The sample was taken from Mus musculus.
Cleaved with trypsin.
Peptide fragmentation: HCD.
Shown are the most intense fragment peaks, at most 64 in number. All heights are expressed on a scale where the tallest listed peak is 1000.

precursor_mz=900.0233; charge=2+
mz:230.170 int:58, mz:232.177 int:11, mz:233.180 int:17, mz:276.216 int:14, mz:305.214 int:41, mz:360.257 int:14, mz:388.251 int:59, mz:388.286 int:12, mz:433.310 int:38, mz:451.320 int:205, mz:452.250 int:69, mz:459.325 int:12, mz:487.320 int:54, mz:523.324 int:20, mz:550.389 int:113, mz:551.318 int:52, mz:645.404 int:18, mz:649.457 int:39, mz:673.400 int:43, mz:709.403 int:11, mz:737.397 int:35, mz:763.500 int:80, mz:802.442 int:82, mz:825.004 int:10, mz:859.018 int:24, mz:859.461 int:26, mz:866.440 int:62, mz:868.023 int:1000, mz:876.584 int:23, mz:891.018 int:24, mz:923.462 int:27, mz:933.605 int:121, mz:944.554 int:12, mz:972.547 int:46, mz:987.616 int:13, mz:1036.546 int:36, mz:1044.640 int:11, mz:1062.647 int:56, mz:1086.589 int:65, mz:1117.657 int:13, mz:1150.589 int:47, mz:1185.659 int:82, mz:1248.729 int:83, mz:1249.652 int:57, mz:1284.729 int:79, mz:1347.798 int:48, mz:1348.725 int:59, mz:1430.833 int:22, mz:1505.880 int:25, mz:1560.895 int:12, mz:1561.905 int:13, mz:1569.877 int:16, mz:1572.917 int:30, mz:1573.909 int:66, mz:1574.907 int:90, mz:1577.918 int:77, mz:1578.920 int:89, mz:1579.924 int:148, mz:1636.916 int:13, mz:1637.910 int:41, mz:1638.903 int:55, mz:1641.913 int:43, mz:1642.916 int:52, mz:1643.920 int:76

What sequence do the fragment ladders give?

The neutral mass of the precursor (m/z 900.0233, 2+) is 1798.032 Da.

The y series is read from the C-terminus and starts from water plus a proton (19.018):
y1 451.320: +432.302 = K(+304.21)
y2 550.389: +99.069 = V
y3 649.457: +99.068 = V
y4 763.500: +114.043 = N
y5 876.584: +113.084 = L/I
y6 933.605: +57.021 = G
y7 1062.647: +129.042 = E
y8 1248.729: +186.082 = W
y9 1347.798: +99.069 = V
Taking the last y ion from MH+ leaves 451.24 = M(+15.99) with the terminal +304.21

b ladder, read from the N-terminal end, beginning with a proton (1.007):
b1 452.250: +451.243 = M(+15.99) with the terminal +304.21
b2 551.318: +99.068 = V
b3 737.397: +186.079 = W
b4 866.440: +129.043 = E
b5 923.462: +57.022 = G
b6 1036.546: +113.084 = L/I
b7 1150.589: +114.043 = N
b8 1249.652: +99.063 = V
b9 1348.725: +99.073 = V
End of the b ladder to MH+ - H2O: 432.30 = K(+304.21)

[TMTpro]-M[Oxidation]VWEGLNVVK[TMTpro] matches; calculated mass 1798.031 Da. The steps do not tell L from I, so the letters chosen there are not shown by the ladders.

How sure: almost certain
Marked peaks:
| m/z | ion |
|---|---|
| 305.214 | cleaved tag |
| 433.310 | y1-H2O |
| 451.320 | y1 |
| 452.250 | b1 |
| 487.320 | b2-CH4SO |
| 523.324 | a2 |
| 550.389 | y2 |
| 551.318 | b2 |
| 649.457 | y3 |
| 673.400 | b3-CH4SO |
| 709.403 | a3 |
| 737.397 | b3 |
| 763.500 | y4 |
| 802.442 | b4-CH4SO |
| 859.461 | b5-CH4SO |
| 866.440 | b4 |
| 868.023 | precursor-CH4SO++ |
| 876.584 | y5 |
| 891.018 | precursor-H2O++ |
| 923.462 | b5 |
| 933.605 | y6 |
| 972.547 | b6-CH4SO |
| 1036.546 | b6 |
| 1044.640 | y7-H2O |
| 1062.647 | y7 |
| 1086.589 | b7-CH4SO |
| 1150.589 | b7 |
| 1185.659 | b8-CH4SO |
| 1248.729 | y8 |
| 1249.652 | b8 |
| 1284.729 | b9-CH4SO |
| 1347.798 | y9 |
| 1348.725 | b9 |